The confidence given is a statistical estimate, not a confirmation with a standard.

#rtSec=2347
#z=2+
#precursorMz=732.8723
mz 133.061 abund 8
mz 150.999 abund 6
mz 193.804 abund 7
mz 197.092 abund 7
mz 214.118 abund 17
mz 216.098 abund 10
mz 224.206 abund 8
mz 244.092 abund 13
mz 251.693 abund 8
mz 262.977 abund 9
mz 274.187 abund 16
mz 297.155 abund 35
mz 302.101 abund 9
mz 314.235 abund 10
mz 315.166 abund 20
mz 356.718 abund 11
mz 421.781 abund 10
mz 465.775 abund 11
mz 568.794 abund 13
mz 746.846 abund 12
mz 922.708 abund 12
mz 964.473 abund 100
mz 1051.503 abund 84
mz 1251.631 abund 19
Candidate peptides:
* VNTVSPTYAEEVR	strong, 90%
Modified residues: none; Formula: C63H101N17O23; Share of listed intensity explained: 67%; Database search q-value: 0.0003; Species: Candidatus Thiodictyon; Observed mass: 1463.730 Da; Residues whose order the peaks leave open: V1-N2, P6-E11, V12-R13
Ions assigned:
  197.09 b2-17
  214.12 b2
  216.10 internal-NT
  274.19 y2
  297.16 b3-18
  315.17 b3
  964.47 y8
  1051.50 y9
  1251.63 y11

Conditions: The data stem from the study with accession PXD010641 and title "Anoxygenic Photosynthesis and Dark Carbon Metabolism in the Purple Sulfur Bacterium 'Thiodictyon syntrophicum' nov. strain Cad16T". Derived from Candidatus Thiodictyon syntrophicum str. Cad16. Experimental condition: strain: Cad16T; genome: GCA_002813775.1; material: cells from in situ dialysis bag culture; medium: autotrophic Pfennig's medium II; setting: Lake Cadagno chemocline, in situ. Proteins were digested with trypsin. Fragment spectra were generated by HCD and measured on Q Exactive.